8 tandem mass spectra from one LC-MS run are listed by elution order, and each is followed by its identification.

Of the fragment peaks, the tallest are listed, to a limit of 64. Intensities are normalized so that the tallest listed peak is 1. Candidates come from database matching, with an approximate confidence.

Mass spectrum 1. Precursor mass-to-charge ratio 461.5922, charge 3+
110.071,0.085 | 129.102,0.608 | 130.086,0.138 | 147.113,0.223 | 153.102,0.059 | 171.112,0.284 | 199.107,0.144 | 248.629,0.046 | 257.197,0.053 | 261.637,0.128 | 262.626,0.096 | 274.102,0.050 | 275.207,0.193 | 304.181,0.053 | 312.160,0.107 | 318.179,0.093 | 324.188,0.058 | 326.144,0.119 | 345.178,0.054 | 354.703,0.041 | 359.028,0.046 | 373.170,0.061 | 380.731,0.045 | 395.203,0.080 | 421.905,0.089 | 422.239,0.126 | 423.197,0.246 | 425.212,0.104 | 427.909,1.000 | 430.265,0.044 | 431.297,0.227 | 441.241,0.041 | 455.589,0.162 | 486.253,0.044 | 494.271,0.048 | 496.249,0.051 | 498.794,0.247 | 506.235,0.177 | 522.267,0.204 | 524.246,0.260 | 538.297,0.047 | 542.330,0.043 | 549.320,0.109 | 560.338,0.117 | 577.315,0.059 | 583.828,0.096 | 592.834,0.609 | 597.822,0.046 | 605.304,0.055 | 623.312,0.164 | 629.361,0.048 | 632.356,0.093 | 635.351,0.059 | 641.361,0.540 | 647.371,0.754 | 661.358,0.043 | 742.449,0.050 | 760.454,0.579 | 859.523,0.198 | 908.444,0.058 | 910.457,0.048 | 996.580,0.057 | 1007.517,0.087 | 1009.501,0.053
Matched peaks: 147.11 [y1 +K], 275.21 [y2 +K], 431.30 [y4 +GV], 560.34 [y5 +E], 647.37 [y6 +S], 324.19 [y6 2+], 760.45 [y7 +L], 380.73 [y7 2+], 859.52 [y8 +V], 430.27 [y8 2+], 996.58 [y9 +H], 498.79 [y9 2+], 549.32 [y10 2+ +T], 592.83 [y11 2+ +S], 641.36 [y12 2+ +P], 427.91 [y12 3+], 199.11 [b2 +TP], 524.25 [b5 +STH], 262.63 [b5 2+], 623.31 [b6 +V], 312.16 [b6 2+], 1009.50 [b10], 129.10 [y1-H2O], 130.09 [y1-NH3], 257.20 [y2-H2O], 542.33 [y5-H2O], 629.36 [y6-H2O], 742.45 [y7-H2O], 583.83 [y11-H2O 2+], 632.36 [y12-H2O 2+], 506.24 [b5-H2O], 605.30 [b6-H2O], 496.25 [b10-H2O 2+], 171.11 [a2], 455.59 [precursor-H2O 3+], 274.10 [SEG internal], 326.14 [STH internal], 373.17 [SEGV internal], 423.20 [PSTH internal], 425.21 [STHV internal], 522.27 [PSTHV internal], 635.35 [PSTHVL internal], 110.07 [Imm-H]
Proposed sequence: TPSTHVLSEGVKK
Assignment confidence: near certain, 99%
Lower-ranked matches: nothing close
Modifications: none
Intensity explained: 87%
Backbone bonds with an ion: 12 of 12

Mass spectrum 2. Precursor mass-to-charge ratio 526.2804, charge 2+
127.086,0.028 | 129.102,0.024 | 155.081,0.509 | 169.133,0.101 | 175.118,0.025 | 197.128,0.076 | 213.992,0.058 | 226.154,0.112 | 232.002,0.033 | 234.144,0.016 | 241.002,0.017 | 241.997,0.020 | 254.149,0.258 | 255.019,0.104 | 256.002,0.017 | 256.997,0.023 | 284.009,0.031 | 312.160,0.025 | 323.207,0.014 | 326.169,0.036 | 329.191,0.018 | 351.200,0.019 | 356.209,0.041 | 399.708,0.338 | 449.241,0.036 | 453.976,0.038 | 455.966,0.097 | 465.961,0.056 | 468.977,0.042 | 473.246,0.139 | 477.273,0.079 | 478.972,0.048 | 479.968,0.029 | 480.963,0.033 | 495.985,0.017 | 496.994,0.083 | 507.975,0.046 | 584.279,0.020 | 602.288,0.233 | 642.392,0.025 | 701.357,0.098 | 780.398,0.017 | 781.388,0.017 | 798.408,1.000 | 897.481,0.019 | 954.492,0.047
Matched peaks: 175.12 [y1 +R], 329.19 [y3 +PG], 473.25 [y5 +GS], 602.29 [y6 +E], 701.36 [y7 +V], 798.41 [y8 +P], 399.71 [y8 2+], 897.48 [y9 +V], 449.24 [y9 2+], 954.49 [y10 +G], 155.08 [b2 +PG], 254.15 [b3 +V], 351.20 [b4 +P], 584.28 [y6-H2O], 780.40 [y8-H2O], 781.39 [y8-NH3], 127.09 [a2], 226.15 [a3], 323.21 [a4], 169.13 [VP-CO internal], 197.13 [VP internal], 326.17 [PVE internal]
Proposed sequence: PGVPVEGSPGR
Assignment confidence: near certain, 99%
Lower-ranked matches: nothing close
Modifications: none
Intensity explained: 76%
Backbone bonds with an ion: 8 of 10

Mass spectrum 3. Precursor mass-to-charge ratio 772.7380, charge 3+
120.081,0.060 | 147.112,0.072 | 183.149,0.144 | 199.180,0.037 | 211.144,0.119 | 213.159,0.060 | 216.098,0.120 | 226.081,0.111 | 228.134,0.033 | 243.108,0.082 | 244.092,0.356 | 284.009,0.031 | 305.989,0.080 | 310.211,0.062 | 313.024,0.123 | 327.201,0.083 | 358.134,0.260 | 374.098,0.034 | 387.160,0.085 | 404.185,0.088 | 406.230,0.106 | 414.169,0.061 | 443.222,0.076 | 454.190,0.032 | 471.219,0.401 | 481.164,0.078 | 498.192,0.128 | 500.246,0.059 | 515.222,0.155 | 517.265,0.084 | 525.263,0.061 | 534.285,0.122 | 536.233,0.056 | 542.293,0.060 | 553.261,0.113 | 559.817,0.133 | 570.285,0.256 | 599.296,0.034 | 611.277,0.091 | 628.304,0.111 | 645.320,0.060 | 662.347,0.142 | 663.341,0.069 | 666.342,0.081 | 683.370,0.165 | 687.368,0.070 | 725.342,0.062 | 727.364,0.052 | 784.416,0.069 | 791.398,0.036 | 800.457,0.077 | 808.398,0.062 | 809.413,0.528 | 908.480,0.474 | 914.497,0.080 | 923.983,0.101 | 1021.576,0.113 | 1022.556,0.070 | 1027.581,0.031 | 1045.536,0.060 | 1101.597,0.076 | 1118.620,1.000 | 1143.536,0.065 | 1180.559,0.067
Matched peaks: 147.11 [y1 +K], 406.23 [y4 +GTT], 534.29 [y5 +Q], 662.35 [y6 +Q], 809.41 [y7 +F], 908.48 [y8 +V], 1021.58 [y9 +I], 1118.62 [y10 +P], 559.82 [y10 2+], 244.09 [b2 +NE], 358.13 [b3 +N], 471.22 [b4 +L], 570.29 [b5 +V], 683.37 [b6 +I], 784.42 [b7 +T], 517.27 [y5-NH3], 645.32 [y6-NH3], 791.40 [y7-H2O], 1101.60 [y10-NH3], 808.40 [y15-NH3 2+], 226.08 [b2-H2O], 454.19 [b4-NH3], 553.26 [b5-NH3], 666.34 [b6-NH3], 1180.56 [b11-NH3], 216.10 [a2], 443.22 [a4], 542.29 [a5], 183.15 [PI-CO internal], 211.14 [PI internal], 213.16 [LV internal], 228.13 [NL internal], 243.11 [NQ internal], 310.21 [PIV internal], 327.20 [NLV internal], 387.16 [TGNN internal], 414.17 [GNNQ internal], 120.08 [Imm-F]
Proposed sequence: NENLVITGNNQPIVFQQGTTK with an M+1 precursor
Assignment confidence: very likely, 90%
Lower-ranked matches: nothing close
Modifications: none
Intensity explained: 76%
Backbone bonds with an ion: 14 of 20

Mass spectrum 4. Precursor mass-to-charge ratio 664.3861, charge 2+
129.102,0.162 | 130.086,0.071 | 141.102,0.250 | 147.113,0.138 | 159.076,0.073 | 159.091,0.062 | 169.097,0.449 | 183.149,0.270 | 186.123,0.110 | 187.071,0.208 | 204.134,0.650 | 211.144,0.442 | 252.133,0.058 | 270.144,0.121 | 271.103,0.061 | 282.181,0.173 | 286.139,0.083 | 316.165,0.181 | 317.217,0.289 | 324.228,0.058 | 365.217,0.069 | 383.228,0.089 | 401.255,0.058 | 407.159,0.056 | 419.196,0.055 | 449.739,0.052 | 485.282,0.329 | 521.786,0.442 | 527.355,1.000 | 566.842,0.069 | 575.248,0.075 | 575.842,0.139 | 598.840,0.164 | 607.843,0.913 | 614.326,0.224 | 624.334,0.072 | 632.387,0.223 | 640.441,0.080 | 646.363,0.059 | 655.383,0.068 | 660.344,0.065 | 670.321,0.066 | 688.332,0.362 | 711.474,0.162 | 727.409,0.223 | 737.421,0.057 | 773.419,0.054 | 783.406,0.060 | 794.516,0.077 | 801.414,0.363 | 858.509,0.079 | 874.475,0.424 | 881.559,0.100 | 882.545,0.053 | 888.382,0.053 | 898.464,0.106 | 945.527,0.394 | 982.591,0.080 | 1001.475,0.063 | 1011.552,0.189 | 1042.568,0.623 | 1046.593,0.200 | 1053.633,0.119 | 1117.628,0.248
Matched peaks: 147.11 [y1 +K], 204.13 [y2 +G], 317.22 [y3 +I], 527.36 [y5 +PL], 640.44 [y6 +I], 711.47 [y7 +A], 858.51 [y8 +M(+15.99)], 1046.59 [y10 +TS], 1117.63 [y11 +A], 607.84 [y12 2+ +P], 211.14 [b2 +LP], 282.18 [b3 +A], 383.23 [b4 +T], 688.33 [b7 +SM(+15.99)A], 801.41 [b8 +I], 898.46 [b9 +P], 1011.55 [b10 +L], 129.10 [y1-H2O], 130.09 [y1-NH3], 186.12 [y2-H2O], 794.52 [y8-CH4SO], 982.59 [y10-CH4SO], 1053.63 [y11-CH4SO], 575.84 [y12-CH4SO 2+], 598.84 [y12-H2O 2+], 365.22 [b4-H2O], 624.33 [b7-CH4SO], 670.32 [b7-H2O], 737.42 [b8-CH4SO], 783.41 [b8-H2O], 183.15 [a2], 773.42 [a8], 632.39 [precursor-CH4SO 2+], 655.38 [precursor-H2O 2+], 141.10 [PA-CO internal], 169.10 [PA internal], 252.13 [PAT-H2O internal], 270.14 [PAT internal], 324.23 [IPL internal], 407.16 [ATSM(+15.99) internal], 419.20 [SM(+15.99)AI internal], 575.25 [PATSM(+15.99)A internal]
Proposed sequence: LPATSM(+15.99)AIPLIGK
Assignment confidence: near certain, 99%
Lower-ranked matches: nothing close
Modifications: oxidation on M6
Intensity explained: 68%
Backbone bonds with an ion: 12 of 12

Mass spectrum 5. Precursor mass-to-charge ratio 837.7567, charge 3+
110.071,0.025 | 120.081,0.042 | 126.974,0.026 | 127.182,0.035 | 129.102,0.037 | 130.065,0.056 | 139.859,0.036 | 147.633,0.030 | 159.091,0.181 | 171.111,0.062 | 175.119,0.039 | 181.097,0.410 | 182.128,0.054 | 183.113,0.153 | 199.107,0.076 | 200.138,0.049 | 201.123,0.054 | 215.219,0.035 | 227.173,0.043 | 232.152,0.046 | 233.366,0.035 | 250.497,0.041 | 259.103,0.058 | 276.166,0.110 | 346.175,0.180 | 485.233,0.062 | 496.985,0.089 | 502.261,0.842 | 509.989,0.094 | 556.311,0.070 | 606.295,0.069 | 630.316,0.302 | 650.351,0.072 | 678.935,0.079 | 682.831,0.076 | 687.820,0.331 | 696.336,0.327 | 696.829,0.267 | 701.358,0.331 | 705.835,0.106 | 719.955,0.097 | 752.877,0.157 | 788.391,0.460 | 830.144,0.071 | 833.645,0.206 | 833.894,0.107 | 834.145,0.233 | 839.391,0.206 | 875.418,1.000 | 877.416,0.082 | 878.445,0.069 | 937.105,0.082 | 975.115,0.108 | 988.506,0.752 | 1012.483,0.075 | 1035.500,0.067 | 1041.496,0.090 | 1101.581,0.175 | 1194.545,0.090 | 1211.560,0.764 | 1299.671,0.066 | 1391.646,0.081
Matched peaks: 175.12 [y1 +R], 276.17 [y2 +T], 502.26 [y4 +PE], 630.32 [y5 +Q], 701.36 [y6 +A], 788.39 [y7 +S], 875.42 [y8 +S], 988.51 [y9 +L], 1101.58 [y10 +L], 1299.67 [y12 +PT], 650.35 [y12 2+], 346.18 [b3 +FPT], 556.31 [b5 +PL], 1211.56 [b12], 485.23 [y4-NH3], 1194.55 [b12-NH3], 1391.65 [b14-H2O], 171.11 [LG internal], 181.10 [PT-H2O internal], 183.11 [LS-H2O internal], 199.11 [PT internal], 201.12 [LS internal], 227.17 [LL internal], 259.10 [NSG internal], 120.08 [Imm-F]
Proposed sequence: FPTPLGPENSGNPTLLSSAQPETR with an M+1 precursor
Assignment confidence: very likely, 90%
Lower-ranked matches: nothing close
Modifications: none
Intensity explained: 63%
Backbone bonds with an ion: 12 of 23

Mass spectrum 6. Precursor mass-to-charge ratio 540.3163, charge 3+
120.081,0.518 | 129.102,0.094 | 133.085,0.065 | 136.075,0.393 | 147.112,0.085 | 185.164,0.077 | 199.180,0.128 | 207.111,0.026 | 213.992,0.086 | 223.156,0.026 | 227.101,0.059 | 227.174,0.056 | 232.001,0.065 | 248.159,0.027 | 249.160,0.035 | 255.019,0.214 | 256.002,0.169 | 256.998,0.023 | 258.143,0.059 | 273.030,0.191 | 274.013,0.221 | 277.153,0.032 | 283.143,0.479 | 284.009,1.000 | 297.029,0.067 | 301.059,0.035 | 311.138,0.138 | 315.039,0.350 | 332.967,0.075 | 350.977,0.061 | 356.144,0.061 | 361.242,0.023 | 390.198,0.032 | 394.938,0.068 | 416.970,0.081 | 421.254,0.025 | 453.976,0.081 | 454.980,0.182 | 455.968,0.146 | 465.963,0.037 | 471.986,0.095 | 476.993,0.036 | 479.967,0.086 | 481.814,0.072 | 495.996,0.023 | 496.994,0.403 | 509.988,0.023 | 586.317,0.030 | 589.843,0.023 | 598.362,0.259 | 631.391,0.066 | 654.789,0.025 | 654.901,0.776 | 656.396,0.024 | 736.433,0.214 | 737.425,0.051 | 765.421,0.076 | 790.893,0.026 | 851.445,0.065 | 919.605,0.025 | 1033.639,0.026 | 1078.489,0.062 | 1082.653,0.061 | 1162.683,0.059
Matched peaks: 147.11 [y1 +K], 390.20 [y3 +NE], 586.32 [y5 +PV], 598.36 [y10 2+], 654.90 [y11 2+ +L], 736.43 [y12 2+ +Y], 311.14 [b2 +FY], 129.10 [y1-H2O], 258.14 [y2-H2O], 589.84 [y10-NH3 2+], 283.14 [a2], 120.08 [Imm-F], 136.08 [Imm-Y]
Proposed sequence: FYLLNIRLPVNEK
Assignment confidence: near certain, 99%
Lower-ranked matches: nothing close
Modifications: none
Intensity explained: 38%
Backbone bonds with an ion: 6 of 12

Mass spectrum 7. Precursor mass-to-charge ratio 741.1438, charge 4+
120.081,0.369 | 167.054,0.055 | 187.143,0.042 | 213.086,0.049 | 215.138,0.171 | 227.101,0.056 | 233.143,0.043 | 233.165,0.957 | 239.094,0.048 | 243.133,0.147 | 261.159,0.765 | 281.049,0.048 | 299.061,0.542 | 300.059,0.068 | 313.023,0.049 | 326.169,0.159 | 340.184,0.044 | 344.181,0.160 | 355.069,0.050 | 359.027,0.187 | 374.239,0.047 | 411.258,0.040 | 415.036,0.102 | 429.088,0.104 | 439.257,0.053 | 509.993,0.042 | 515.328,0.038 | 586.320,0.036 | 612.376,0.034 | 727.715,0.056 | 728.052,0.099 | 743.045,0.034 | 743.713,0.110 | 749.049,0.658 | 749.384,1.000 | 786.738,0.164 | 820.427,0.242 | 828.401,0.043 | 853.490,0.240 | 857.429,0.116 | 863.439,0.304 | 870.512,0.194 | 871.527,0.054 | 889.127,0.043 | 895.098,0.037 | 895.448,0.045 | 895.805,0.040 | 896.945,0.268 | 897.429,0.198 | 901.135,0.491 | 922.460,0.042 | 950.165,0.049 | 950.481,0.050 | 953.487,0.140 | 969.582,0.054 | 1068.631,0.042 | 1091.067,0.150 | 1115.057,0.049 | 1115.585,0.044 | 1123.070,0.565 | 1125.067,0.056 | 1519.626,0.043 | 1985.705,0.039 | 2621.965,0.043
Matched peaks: 515.33 [y5], 612.38 [y6 +P], 853.49 [y9 +GPS], 828.40 [y16 2+], 896.95 [y17 2+ +H], 953.49 [y18 2+ +L], 1123.07 [y21 2+ +PEL], 749.05 [y21 3+], 786.74 [y22 3+ +L], 820.43 [y23 3+ +T], 863.44 [y24 3+ +E], 901.14 [y25 3+ +L], 950.17 [y26 3+ +F], 261.16 [b2 +LF], 374.24 [b3 +L], 1091.07 [y21-CH4SO 2+], 586.32 [b5-H2O], 233.17 [a2], 187.14 [TL-CO internal], 215.14 [TL internal], 227.10 [PE internal], 243.13 [LE internal], 326.17 [LET-H2O internal], 340.18 [LPE internal], 344.18 [LET internal], 120.08 [Imm-F], 749.38 [y21 3+ M+1]
Proposed sequence: LFLETLPELLHM(+15.99)SRPAEDGPSPGALVR
Assignment confidence: very likely, 90%
Lower-ranked matches: nothing close
Modifications: oxidation on M12
Intensity explained: 71%
Backbone bonds with an ion: 12 of 26

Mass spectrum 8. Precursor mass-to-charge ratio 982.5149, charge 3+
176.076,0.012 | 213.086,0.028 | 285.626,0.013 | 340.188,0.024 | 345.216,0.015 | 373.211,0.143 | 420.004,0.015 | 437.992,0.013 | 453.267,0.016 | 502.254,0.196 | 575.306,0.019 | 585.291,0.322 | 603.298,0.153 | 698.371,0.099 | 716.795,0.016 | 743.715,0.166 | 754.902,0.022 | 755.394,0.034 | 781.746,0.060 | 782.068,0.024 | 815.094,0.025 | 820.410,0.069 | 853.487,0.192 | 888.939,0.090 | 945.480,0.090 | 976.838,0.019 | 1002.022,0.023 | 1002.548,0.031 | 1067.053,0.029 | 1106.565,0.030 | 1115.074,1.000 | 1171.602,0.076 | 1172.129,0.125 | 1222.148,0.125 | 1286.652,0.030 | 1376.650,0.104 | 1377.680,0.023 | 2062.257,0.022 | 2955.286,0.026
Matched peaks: 853.49 [y9], 754.90 [y15 2+], 820.41 [y16 2+ +M], 888.94 [y17 2+ +H], 945.48 [y18 2+ +L], 1002.02 [y19 2+ +L], 1115.07 [y21 2+ +PE], 1171.60 [y22 2+ +L], 1222.15 [y23 2+ +T], 1286.65 [y24 2+ +E], 1106.57 [y21-NH3 2+], 976.84 [precursor-NH3 3+], 340.19 [LPE internal], 453.27 [LPEL internal]
Proposed sequence: LFLETLPELLHMSRPAEDGPSPGALVR
Assignment confidence: very likely, 90%
Lower-ranked matches: nothing close
Modifications: none
Intensity explained: 51%
Backbone bonds with an ion: 10 of 26

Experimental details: The analysed material came from Homo sapiens. Digestion was done with trypsin. Fragmentation = HCD.